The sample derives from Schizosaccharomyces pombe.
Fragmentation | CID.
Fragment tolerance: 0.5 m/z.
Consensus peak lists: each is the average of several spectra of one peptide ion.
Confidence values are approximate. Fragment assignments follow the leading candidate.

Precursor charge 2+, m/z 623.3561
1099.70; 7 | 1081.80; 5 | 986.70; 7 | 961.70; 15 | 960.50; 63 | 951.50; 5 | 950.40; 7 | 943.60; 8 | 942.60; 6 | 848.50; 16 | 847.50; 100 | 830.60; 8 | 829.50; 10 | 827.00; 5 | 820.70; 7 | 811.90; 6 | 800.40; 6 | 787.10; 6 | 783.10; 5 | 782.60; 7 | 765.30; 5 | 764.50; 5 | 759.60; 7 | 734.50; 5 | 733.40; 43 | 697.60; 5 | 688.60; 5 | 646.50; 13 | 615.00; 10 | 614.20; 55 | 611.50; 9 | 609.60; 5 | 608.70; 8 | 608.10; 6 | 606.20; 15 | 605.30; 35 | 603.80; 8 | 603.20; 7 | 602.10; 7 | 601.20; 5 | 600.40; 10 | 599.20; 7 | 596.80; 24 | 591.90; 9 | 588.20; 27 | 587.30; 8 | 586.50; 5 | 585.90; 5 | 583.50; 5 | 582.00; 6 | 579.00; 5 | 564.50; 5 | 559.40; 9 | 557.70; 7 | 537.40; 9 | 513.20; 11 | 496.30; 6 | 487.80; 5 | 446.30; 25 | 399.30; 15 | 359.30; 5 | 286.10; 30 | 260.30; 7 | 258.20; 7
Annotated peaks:
260.30  y2
359.30  y3
446.30  y4
559.40  y5
646.50  y6
733.40  y7
847.50  y8
960.50  y9
537.40  y10++
286.10  b3
399.30  b4
513.20  b5
600.40  b6
800.40  b8
986.70  b10
1099.70  b11
829.50  y8-H2O
942.60  y9-H2O
943.60  y9-NH3
496.30  b5-NH3
258.20  a3
614.20  prec-H2O++
734.50  y7 isotope
848.50  y8 isotope
Suggested sequence: DGLLNSSISVLK (firm)
Mods: none
Molecular formula: C54H96N14O19
Intensity explained: 58%
Backbone bonds with an ion: 10 of 11
From protein: Lid2 complex component lid2 (lid2, Q9HDV4)
Species: Schizosaccharomyces pombe